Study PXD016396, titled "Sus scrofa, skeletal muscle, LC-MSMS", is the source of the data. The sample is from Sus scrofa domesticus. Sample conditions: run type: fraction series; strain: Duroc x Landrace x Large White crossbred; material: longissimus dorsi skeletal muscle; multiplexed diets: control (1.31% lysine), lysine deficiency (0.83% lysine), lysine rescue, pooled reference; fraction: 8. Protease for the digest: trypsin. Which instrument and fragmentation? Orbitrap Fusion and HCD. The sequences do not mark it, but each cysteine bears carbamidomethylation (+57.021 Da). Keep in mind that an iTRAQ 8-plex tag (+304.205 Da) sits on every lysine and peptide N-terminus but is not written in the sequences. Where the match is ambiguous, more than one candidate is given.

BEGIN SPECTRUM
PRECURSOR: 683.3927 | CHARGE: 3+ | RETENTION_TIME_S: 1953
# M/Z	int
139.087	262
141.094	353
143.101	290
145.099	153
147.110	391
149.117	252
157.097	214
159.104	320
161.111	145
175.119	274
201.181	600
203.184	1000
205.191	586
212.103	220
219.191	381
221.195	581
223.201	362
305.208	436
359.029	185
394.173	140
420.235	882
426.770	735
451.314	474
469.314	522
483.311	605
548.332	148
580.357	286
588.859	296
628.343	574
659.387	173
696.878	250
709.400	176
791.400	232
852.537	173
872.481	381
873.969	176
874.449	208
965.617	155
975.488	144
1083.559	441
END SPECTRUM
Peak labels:
cleaved tag	305.208
b1	420.235
b2^2	426.770
y1	451.314
b3^2	483.311
y2	580.357
b5^2	588.859
y3	709.400
b2	852.537
b3	965.617
y6	1083.559
Proposed peptides:
  DKLPNYEEK - 99%
Monoisotopic mass: 2047.1718 Da; Mass error: -7.6 ppm; Explained intensity: 33%; Bond coverage: 7 of 8; Order not shown by the fragments: P4-N5